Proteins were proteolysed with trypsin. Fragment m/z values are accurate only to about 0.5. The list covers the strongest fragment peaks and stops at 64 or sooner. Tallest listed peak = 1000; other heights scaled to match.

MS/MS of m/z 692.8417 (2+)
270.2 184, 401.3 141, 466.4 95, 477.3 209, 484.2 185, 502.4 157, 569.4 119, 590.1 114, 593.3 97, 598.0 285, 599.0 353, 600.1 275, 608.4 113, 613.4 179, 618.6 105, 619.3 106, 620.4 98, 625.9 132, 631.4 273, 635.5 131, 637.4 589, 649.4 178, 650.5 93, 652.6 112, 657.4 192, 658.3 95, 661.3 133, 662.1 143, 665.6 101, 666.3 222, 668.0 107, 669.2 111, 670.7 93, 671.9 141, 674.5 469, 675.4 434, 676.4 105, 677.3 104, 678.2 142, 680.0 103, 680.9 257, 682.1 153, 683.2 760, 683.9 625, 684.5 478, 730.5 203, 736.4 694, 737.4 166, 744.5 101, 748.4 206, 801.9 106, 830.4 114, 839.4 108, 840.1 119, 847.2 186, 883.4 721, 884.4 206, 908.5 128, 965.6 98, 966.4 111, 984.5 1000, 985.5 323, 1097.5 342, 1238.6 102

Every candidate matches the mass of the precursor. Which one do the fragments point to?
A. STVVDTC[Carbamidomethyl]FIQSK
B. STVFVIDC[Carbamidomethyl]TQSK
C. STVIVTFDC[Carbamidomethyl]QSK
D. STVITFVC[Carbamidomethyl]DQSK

STVITFVC[Carbamidomethyl]DQSK, choice D. The number of matched b and y ions is 6 for A, 4 for B, 8 for C and 13 for D.

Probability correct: 99%
Annotation:
ion	m/z
y4	477.3
y5 +C[Carbamidomethyl]	637.4
y6 +V	736.4
y7 +F	883.4
y8 +T	984.5
y9 +I	1097.5
y10^2 +V	599.0
b4	401.3
b5 +T	502.4
b7 +FV	748.4
b8 +C[Carbamidomethyl]	908.5
b11 +DQS	1238.6
y8-H2O	966.4
b3-H2O	270.2
b6-H2O	631.4
b7-H2O	730.5
b6 or y11^2	649.4
precursor-H2O^2	683.9
y6 M+1	737.4
y7 M+1	884.4
y8 M+1	985.5